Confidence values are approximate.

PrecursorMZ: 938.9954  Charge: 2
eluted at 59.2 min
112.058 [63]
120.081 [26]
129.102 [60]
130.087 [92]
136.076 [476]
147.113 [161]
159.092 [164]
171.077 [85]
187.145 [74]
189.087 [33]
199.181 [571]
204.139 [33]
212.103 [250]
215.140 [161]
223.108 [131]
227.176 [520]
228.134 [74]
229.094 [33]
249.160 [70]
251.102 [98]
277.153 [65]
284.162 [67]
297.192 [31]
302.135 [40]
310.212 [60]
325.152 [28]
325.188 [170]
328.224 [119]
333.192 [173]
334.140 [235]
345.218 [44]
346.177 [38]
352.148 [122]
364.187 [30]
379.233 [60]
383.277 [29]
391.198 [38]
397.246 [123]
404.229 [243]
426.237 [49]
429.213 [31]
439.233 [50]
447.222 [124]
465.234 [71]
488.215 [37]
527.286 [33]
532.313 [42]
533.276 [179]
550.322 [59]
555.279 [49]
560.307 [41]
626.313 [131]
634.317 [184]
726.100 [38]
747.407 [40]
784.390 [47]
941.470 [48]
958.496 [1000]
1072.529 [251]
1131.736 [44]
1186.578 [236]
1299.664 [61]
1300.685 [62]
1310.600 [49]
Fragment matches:
- y1-H2O, 129.102
- y1-NH3, 130.087
- immonium Y, 136.076
- y1, 147.113
- immonium W, 159.092
- internal TS-H2O, 171.077
- internal LT-CO, 187.145
- internal TS, 189.087
- a2, 199.181
- internal NP, 212.103
- internal LT, 215.140
- internal SY-CO, 223.108
- b2, 227.176
- internal LN, 228.134
- internal NN, 229.094
- internal YL-CO, 249.160
- internal SY, 251.102
- internal YL, 277.153
- internal TEA, 302.135
- b3-H2O, 310.212
- internal PNL, 325.188
- b3, 328.224
- y2, 333.192
- internal TSY-H2O, 334.140
- internal SYL-H2O, 346.177
- internal TSY, 352.148
- internal SYL, 364.187
- internal YLN, 391.198
- b4-H2O, 397.246
- y3, 404.229
- internal PNLT, 426.237
- internal LNNP, 439.233
- internal LTSY, 465.234
- internal TEAW, 488.215
- y4, 533.276
- internal PNLTE, 555.279
- b5-H2O, 560.307
- internal PNLTEA, 626.313
- y5, 634.317
- y6, 747.407
- y8-NH3, 941.470
- y8, 958.496
- y9, 1072.529
- y10, 1186.578
- y11, 1299.664
Likeliest peptide: LLTSYLNNPNLTEAWK
Conf.: 0.99
Elemental formula: C86H133N21O26
Mass error: +1.7 ppm
Bonds covered: 12 of 15
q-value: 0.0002
Protein: Transglutaminase-like domain-containing protein (TPE_1438, S5ZZX4)
Location: 226-241
Residues the ladder does not order: S4-Y5, P9-N10

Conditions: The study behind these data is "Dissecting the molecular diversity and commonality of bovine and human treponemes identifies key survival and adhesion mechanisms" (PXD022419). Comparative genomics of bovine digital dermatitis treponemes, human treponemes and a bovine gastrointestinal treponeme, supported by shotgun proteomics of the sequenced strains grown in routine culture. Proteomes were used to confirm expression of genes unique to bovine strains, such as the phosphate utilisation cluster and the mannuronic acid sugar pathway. The sample: organism: Treponema pedis; material: cell pellet. Proteolysis: trypsin. Run on Q Exactive.